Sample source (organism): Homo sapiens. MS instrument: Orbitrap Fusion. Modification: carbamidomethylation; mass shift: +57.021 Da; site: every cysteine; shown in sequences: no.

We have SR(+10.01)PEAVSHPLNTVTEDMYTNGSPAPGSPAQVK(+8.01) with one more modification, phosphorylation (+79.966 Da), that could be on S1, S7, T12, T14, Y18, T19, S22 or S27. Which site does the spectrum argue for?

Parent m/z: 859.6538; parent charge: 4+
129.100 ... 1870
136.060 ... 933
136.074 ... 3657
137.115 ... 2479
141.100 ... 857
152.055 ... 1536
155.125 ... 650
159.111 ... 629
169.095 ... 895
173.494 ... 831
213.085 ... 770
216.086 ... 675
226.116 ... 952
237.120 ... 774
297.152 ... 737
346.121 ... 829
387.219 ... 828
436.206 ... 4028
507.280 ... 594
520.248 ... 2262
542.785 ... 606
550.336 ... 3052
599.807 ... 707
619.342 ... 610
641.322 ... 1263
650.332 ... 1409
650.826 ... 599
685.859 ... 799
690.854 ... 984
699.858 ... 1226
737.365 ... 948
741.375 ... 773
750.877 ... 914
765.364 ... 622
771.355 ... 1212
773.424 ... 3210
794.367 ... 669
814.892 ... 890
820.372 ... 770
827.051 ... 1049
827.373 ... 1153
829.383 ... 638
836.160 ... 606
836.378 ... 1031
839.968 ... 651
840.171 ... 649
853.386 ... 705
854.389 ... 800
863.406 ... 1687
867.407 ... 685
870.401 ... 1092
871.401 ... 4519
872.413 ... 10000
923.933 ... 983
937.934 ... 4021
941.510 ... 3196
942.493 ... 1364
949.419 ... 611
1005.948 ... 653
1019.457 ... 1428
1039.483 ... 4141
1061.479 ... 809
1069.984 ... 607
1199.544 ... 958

The modification resides on S27; written in full, SR(+10.01)PEAVSHPLNTVTEDMYTNGSPAPGS(+79.97)PAQVK(+8.01). For y8++ at 436.206, y8 at 871.401 and y10 at 1039.483, S27 gives a match and placement on S22 gives none. Evidence: y8++ at 436.206, y8 at 871.401 and y10 at 1039.483. Fits S27. Does not fit T19. The signal assigned to y8++ at 436.206, y8 at 871.401 and y10 at 1039.483 is compatible with S27 and not with Y18.

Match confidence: firm
Assignments: 136.074 = immonium Y, 137.115 = y1-H2O, 141.100 = int(PA-CO), 155.125 = y1, 169.095 = int(PA), 226.116 = int(APG), 237.120 = b2-NH3, 297.152 = int(PAQ), 346.121 = int(TED), 387.219 = y8-H3PO4++, 436.206 = y8++, 520.248 = y10++, 542.785 = b10++, 550.336 = y5, 599.807 = b11++, 619.342 = y6-H3PO4, 641.322 = b12-H2O++, 650.332 = b6, 650.826 = y14-H3PO4++, 690.854 = b13-H2O++, 699.858 = b13++, 737.365 = b7, 741.375 = b14-H2O++, 773.424 = y8-H3PO4, 814.892 = b15++, 853.386 = y8-H2O, 854.389 = y8-NH3, 863.406 = b16-H2O++, 871.401 = y8, 872.413 = b16++, 937.934 = b17++, 941.510 = y10-H3PO4, 1019.457 = b18++, 1039.483 = y10, 1061.479 = b30+++, 1069.984 = b19++